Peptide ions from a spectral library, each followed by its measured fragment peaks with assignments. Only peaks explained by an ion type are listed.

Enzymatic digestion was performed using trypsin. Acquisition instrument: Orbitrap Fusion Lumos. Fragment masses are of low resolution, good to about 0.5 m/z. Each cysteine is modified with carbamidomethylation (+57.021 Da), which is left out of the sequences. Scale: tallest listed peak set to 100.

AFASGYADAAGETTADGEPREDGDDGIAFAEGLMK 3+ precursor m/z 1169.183
219.30 18 b2
278.32 10 y2
290.30 10 b3
448.41 27 y4
569.40 11 a6
577.45 16 y5
579.39 8 b6-H2O
597.39 9 b6
648.47 21 y6
783.48 8 b8
795.54 18 y7
836.48 8 b9-H2O
854.51 7 b9
866.58 22 y8
911.26 41 y17(2+)
1004.34 64 y19(2+)
1036.69 40 y10
1061.57 7 y20(2+)
1097.34 14 y21(2+)
1147.93 22 y22(2+)
1151.72 22 y11
1198.43 39 y23(2+)
1253.87 8 y24-H2O(2+)
1262.96 19 y24(2+)
1291.41 100 y25(2+)
1317.85 10 y26-H2O(2+)
1323.75 29 y13
1326.93 88 y26(2+)
1353.37 8 y27-H2O(2+)
1362.40 72 y27(2+)
1410.87 13 y28-H2O(2+)
1419.94 76 y28(2+)
1454.87 73 y29(2+)
1537.02 27 y30(2+)
1644.66 17 y33(2+)
1820.92 28 y17
Certainty: 99%

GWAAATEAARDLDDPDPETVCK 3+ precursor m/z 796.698
216.22 19 a2
244.15 40 b2
307.24 21 y2
315.23 26 b3
386.24 10 b4
406.34 9 y3
429.35 7 a5
457.30 7 b5
507.36 14 y4
715.43 11 y6-H2O
733.47 100 y6
815.84 8 y14(2+)
848.53 10 y7
851.65 19 y15(2+)
916.11 23 y16(2+)
945.49 73 y8
957.73 10 y17-H2O(2+)
966.71 48 y17(2+)
993.26 12 y18-H2O(2+)
1002.23 54 y18(2+)
1028.51 9 y19-H2O(2+)
1037.76 58 y19(2+)
1060.50 20 y9
1073.27 76 y20(2+)
1175.53 10 y10
1270.62 28 y11-H2O
1328.70 8 b13
1443.69 20 b14
Certainty: 99%

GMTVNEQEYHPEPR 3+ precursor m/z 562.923
161.11 6 a2
189.14 5 b2
272.23 21 y2
290.24 7 b3
371.25 6 b4-H2O
399.80 4 y6(2+)
464.47 4 y7(2+)
498.39 39 y4
528.44 10 y8(2+)
557.35 19 prec-H2O(3+)
584.04 10 y9-H2O(2+)
593.00 18 y9(2+)
635.39 17 y5
641.17 14 y10-H2O(2+) or y10-NH3(2+)
650.07 100 y10(2+)
699.56 35 y11(2+)
741.11 8 y12-H2O(2+)
750.11 48 y12(2+)
798.49 13 y6
927.49 13 y7
1055.53 10 y8
1184.55 5 y9
1298.65 7 y10
Certainty: 99%

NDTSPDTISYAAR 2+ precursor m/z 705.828
230.13 10 b2
313.22 6 b3-H2O
331.18 4 b3
382.20 4 y7-H2O(2+)
400.23 8 b4-H2O
480.32 3 y4
488.41 3 y9-H2O(2+)
497.31 10 b5-H2O or y9(2+)
541.00 3 y10(2+)
567.34 13 y5
680.43 8 y6
781.48 14 y7
896.53 11 y8
975.54 5 y9-H2O
993.57 100 y9
1062.53 2 y10-H2O
1080.59 37 y10
1181.59 19 y11
Certainty: 99%

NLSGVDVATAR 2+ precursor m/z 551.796
175.13 1 y1
200.15 23 a2
228.15 9 b2
315.14 2 b3
418.28 7 y4
517.32 9 y5
543.04 5 prec-H2O(2+)
632.38 19 y6
731.43 5 y7
788.49 29 y8
875.49 100 y9
Certainty: 99%